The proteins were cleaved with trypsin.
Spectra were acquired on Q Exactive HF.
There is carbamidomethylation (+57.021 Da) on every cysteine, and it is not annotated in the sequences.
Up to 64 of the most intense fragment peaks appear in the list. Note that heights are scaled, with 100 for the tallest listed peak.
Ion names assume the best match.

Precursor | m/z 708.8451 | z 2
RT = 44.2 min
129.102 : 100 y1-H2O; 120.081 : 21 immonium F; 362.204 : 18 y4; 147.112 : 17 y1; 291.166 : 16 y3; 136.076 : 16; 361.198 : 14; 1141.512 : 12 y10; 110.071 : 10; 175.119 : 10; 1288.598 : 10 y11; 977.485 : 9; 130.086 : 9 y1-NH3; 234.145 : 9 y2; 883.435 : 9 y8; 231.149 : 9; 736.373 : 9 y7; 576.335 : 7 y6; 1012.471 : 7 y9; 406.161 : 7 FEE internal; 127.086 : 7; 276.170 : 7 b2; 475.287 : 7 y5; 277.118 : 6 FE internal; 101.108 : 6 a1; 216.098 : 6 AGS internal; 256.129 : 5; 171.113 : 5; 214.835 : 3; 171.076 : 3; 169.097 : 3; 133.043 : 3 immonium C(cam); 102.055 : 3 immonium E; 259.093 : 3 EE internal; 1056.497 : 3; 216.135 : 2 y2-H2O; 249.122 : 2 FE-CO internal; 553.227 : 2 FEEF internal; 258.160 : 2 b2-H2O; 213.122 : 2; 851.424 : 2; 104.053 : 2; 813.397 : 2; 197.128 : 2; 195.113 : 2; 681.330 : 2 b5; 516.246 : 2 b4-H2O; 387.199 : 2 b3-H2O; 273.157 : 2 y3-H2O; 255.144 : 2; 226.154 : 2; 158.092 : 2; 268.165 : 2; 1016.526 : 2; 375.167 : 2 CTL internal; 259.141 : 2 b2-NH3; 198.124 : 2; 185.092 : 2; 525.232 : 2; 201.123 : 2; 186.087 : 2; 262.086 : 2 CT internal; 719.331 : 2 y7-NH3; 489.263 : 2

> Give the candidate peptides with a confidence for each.
KFEEFCTLAGSK [99%]

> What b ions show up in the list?
b2 and b5.

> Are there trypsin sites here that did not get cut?
1; cleavage was missed after K1.

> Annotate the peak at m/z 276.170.
m/z 276.170 is due to b2, that is, the first 2 residues (KF), charge 1+.

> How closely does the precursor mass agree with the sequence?
Taking 708.8450 as the calculated m/z, the error equals +0.1 ppm.